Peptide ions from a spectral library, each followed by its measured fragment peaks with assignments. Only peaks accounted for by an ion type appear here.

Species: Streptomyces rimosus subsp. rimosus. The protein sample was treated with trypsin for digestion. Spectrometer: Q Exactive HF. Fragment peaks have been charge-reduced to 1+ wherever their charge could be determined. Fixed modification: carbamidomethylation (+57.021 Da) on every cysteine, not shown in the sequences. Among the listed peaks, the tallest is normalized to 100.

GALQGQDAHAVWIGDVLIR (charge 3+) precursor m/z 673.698
158.0926 : 3 = y1-NH3, 159.0921 : 22 = imm W, 175.1194 : 21 = y1
186.0877 : 5 = int QG, 209.1038 : 11 = int AH, 242.1505 : 39 = b3
271.1764 : 4 = y2-NH3, 280.1420 : 4 = int AHA, 288.2036 : 5 = y2
299.1706 : 3 = int LQG, 301.1146 : 5 = int GQD, 308.1726 : 3 = int HAV
324.1312 : 4 = int DAH, 370.2109 : 3 = b4, 385.2084 : 3 = int IGDV
395.1665 : 5 = int DAHA, 401.2879 : 7 = y3, 500.3569 : 46 = y4
615.3870 : 8 = y5, 785.4899 : 49 = y7, 949.4584 : 10 = b10
971.5698 : 100 = y8, 1048.5198 : 12 = b11, 1070.6396 : 63 = y9
1141.6760 : 68 = y10, 1234.6007 : 4 = b12, 1278.7400 : 39 = y11
1349.7758 : 12 = y12, 1464.7961 : 5 = y13, 1631.8657 : 4 = y15-H2O
1649.8779 : 59 = y15, 1760.9150 : 62 = y16-NH3, 1777.9359 : 8 = y16
1891.0129 : 5 = y17
Estimated confidence: 99%

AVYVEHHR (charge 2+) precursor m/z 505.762
72.0817 : 46 = imm V, 110.0719 : 69 = imm H, 112.0878 : 10 = imm R-NH3
136.0762 : 100 = imm Y, 143.1184 : 98 = a2, 158.0930 : 4 = y1-NH3
171.1133 : 37 = b2, 175.1195 : 78 = y1, 235.1446 : 27 = int VY-CO
263.1396 : 11 = int VY, 295.1518 : 8 = y2-NH3, 312.1790 : 12 = y2
334.1774 : 7 = b3, 339.1786 : 18 = y5(2+), 420.7087 : 26 = y6(2+)
449.2390 : 32 = y3, 578.2820 : 55 = y4, 677.3470 : 42 = y5
840.4092 : 71 = y6
Estimated confidence: 99%